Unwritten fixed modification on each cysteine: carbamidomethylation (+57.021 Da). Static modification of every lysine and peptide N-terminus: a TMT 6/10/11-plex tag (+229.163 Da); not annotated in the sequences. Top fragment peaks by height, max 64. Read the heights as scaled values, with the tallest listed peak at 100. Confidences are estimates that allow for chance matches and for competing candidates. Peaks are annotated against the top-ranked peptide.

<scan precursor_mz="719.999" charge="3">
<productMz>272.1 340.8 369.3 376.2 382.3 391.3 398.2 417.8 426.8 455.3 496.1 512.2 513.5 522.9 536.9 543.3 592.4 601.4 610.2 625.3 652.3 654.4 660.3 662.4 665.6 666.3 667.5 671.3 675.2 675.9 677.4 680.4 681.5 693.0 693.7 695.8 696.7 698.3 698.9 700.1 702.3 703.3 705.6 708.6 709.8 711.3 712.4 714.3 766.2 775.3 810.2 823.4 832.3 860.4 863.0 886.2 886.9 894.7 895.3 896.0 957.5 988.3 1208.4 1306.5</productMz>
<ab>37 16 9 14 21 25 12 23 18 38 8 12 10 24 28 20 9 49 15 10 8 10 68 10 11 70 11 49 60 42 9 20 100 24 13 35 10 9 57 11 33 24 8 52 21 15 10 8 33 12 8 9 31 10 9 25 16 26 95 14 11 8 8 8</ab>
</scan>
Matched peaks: 895.3 [b15-H3PO4^2], 675.2 [b10^2], 601.4 [b9^2], 455.3 [b7^2], 272.1 [y2], 832.3 [b13^2], 536.9 [b8^2], 391.3 [b5^2], 543.3 [b3], 680.4 [b4], 426.8 [b6^2], 340.8 [b4^2], 610.2 [y5], 512.2 [y5-H3PO4], 775.3 [b12^2], 398.2 [y4-H3PO4], 957.5 [y8], 625.3 [y10^2 or y6-H3PO4], 860.4 [b14^2], 662.4 [b4-H2O], 592.4 [b9-H2O^2 or y5-H2O], 810.2 [y7], 652.3 [a4], 1306.5 [y11], 496.1 [y4], 714.3 [p-H2O^3], 988.3 [y9-H3PO4]
Peptide call: EALHTAGYEM(+15.99)SLNGS(+79.97)PR
Assignment confidence: high, 99%
Molecular formula: C85[13C]4H142N24[15N]O33PS
Matched intensity: 39%
Organism: Homo sapiens
Observed mass: 2156.975 Da
Order taken from the database: E1-L3, S11-L12, P16-R17

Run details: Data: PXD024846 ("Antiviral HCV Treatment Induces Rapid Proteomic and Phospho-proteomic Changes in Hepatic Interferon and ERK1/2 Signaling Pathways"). This sample is of Homo sapiens origin. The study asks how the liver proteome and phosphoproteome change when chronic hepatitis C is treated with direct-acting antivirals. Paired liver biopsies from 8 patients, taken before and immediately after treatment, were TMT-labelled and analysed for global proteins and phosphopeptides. Conditions of this sample: material: liver biopsy; clinical group: chronic hepatitis C virus infection; treatment: before and after direct-acting antiviral therapy mixed in TMT plex. The measurements were made on Orbitrap Fusion. MS2 resolution: low (0.5 m/z tolerance).